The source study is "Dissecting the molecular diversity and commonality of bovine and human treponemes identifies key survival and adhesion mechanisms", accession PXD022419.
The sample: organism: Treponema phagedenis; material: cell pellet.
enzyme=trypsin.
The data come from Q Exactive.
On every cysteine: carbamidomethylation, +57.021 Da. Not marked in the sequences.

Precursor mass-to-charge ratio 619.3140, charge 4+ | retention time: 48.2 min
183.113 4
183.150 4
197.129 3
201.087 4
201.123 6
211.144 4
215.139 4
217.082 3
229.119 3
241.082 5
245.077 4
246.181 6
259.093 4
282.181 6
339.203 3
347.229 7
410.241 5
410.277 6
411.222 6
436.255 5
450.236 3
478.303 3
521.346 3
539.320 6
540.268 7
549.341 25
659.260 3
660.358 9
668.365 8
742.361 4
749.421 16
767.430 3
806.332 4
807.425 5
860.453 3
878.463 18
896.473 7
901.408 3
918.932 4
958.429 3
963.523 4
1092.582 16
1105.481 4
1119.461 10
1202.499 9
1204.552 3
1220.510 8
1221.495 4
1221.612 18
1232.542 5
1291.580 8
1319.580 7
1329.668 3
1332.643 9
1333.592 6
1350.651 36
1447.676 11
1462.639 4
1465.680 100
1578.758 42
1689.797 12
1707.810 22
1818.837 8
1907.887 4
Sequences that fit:
1) EVKPLAEEIDEEERFPSETVK (99%)
Mods: none
Elemental formula: C108H172N26O40
Explained intensity: 75%
Bond coverage: 13 of 20
From protein: Cyclohex-1-ene-1-carbonyl-CoA dehydrogenase (bcd, A0A0B7GY05)
Location: 23-43
Measured neutral mass: 2473.227 Da
Order not shown by the fragments: E1-V2, K3-L5, P16-E18, V20-K21
Ions assigned:
183.113 4 unassigned
183.150 4 int. PL-CO
197.129 3 unassigned
201.087 4 int. AE
201.123 6 a2+
211.144 4 int. PL
215.139 4 unassigned
217.082 3 int. SE
229.119 3 b2+
241.082 5 int. EE-H2O
245.077 4 int. DE
246.181 6 y2+
259.093 4 int. EE
282.181 6 int. PLA
339.203 3 b3-H2O+
347.229 7 y3+
410.241 5 unassigned
410.277 6 int. KPLA
411.222 6 int. PLAE
436.255 5 b4-H2O+
450.236 3 unassigned
478.303 3 unassigned
521.346 3 unassigned
539.320 6 unassigned
540.268 7 int. PLAEE
549.341 25 b5-H2O+
659.260 3 unassigned
660.358 9 y6+
668.365 8 unassigned
742.361 4 unassigned
749.421 16 b7-H2O+
767.430 3 b7+
806.332 4 unassigned
807.425 5 y7+
860.453 3 unassigned
878.463 18 b8-H2O+
896.473 7 b8+
901.408 3 unassigned
918.932 4 y15++
958.429 3 unassigned
963.523 4 y8+
1092.582 16 unassigned
1105.481 4 unassigned
1119.461 10 unassigned
1202.499 9 unassigned
1204.552 3 unassigned
1220.510 8 unassigned
1221.495 4 unassigned
1221.612 18 y10+
1232.542 5 unassigned
1291.580 8 unassigned
1319.580 7 unassigned
1329.668 3 unassigned
1332.643 9 y11-H2O+
1333.592 6 unassigned
1350.651 36 y11+
1447.676 11 y12-H2O+
1462.639 4 unassigned
1465.680 100 y12+
1578.758 42 y13+
1689.797 12 y14-H2O+
1707.810 22 y14+
1818.837 8 y15-H2O+
1907.887 4 y16+